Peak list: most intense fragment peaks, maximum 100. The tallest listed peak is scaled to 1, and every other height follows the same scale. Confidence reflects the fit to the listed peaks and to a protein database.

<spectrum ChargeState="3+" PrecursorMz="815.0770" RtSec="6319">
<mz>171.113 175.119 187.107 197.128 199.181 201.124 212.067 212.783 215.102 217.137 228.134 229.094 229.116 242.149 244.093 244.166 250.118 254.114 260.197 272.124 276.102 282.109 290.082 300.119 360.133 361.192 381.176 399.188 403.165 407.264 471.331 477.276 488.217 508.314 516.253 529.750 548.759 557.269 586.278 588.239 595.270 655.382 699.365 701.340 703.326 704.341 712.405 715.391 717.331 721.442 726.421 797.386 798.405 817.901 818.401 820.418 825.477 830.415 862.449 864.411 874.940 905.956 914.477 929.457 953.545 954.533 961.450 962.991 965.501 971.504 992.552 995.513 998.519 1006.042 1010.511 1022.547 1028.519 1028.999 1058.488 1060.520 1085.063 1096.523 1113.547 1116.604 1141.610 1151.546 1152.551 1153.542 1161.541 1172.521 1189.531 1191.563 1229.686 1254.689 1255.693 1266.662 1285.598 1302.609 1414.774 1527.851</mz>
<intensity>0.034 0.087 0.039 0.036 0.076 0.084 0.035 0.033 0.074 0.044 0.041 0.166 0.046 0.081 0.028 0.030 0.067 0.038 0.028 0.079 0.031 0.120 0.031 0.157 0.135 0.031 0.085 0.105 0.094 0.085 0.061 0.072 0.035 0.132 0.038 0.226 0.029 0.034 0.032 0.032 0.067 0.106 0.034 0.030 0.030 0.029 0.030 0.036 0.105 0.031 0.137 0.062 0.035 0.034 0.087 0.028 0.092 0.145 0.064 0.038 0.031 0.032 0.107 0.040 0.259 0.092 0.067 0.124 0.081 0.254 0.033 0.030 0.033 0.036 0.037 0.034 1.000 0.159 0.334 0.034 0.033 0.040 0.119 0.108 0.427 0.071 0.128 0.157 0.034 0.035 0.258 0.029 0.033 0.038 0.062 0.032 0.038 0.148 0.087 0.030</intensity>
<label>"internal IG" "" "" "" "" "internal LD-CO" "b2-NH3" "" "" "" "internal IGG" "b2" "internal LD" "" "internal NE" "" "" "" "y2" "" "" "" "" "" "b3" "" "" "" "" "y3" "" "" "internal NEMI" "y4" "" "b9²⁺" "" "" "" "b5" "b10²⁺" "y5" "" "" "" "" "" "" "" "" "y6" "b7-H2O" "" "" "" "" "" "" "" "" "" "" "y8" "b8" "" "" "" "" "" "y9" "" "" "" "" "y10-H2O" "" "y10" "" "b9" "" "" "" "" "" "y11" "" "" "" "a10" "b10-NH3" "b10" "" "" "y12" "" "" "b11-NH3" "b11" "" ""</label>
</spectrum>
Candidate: NNMLDKVNEMIIGGGMAFTFLK, 99%
Chemical formula: C108H175N27O31S3 | Calculated monoisotopic mass: 2442.2109 Da | Mass error: -0.7 ppm | Explained intensity: 49% | Bond coverage: 15 of 21 | Source protein: Phosphoglycerate kinase 1 (PGK1, P00558) | Measured neutral mass: 2442.209 Da

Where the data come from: The sample was sourced from Homo sapiens. Acquired with HCD fragmentation.